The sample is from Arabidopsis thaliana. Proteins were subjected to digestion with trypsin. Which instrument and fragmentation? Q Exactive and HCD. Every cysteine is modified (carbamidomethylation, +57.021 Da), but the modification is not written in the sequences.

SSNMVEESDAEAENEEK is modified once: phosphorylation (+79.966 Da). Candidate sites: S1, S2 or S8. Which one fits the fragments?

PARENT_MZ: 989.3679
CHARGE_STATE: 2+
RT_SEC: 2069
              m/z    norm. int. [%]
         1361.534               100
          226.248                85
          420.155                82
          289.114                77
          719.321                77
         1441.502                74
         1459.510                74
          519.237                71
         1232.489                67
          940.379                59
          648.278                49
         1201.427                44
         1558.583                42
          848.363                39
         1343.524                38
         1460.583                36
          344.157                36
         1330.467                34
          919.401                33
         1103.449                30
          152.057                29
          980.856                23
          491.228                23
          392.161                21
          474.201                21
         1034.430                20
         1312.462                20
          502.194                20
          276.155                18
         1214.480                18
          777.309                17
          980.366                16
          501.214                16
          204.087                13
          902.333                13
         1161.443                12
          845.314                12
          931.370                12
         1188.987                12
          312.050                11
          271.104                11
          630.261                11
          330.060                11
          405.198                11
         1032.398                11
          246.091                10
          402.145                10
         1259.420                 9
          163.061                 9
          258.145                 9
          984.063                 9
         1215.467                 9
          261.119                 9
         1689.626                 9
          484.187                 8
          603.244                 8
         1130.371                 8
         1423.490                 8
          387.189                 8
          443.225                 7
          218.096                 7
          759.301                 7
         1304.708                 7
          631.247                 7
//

Checked against b3 at 289.114, b4 at 420.155 and y10 at 1201.427: S8 fits, no fit for S2. Looking at b3 at 289.114, b4 at 420.155 and y10 at 1201.427, the match is with S8, not with S1. The modification is on S8: SSNMVEES[Phospho]DAEAENEEK.

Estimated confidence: 99%
Peak annotations:
420.155	b4
289.114	b3
719.321	y6
519.237	y4
940.379	precursor-H3PO4^2
1201.427	y10
1558.583	y13
848.363	y7
919.401	y8
1103.449	y10-H3PO4
980.856	precursor-NH3^2
392.161	a4
474.201	NMVE internal
1034.430	y9
502.194	b5-NH3
276.155	y2
777.309	b7
980.366	precursor-H2O^2
501.214	b5-H2O
902.333	y15^2
1161.443	b11-H3PO4
845.314	y14^2
271.104	b3-H2O
630.261	b6-H2O
405.198	y3
1032.398	b10-H3PO4
246.091	NM internal
402.145	b4-H2O
1259.420	b11
258.145	y2-H2O
261.119	a3
1689.626	y14
1130.371	b10
387.189	y3-H2O
218.096	NM-CO internal
759.301	b7-H2O
631.247	b6-NH3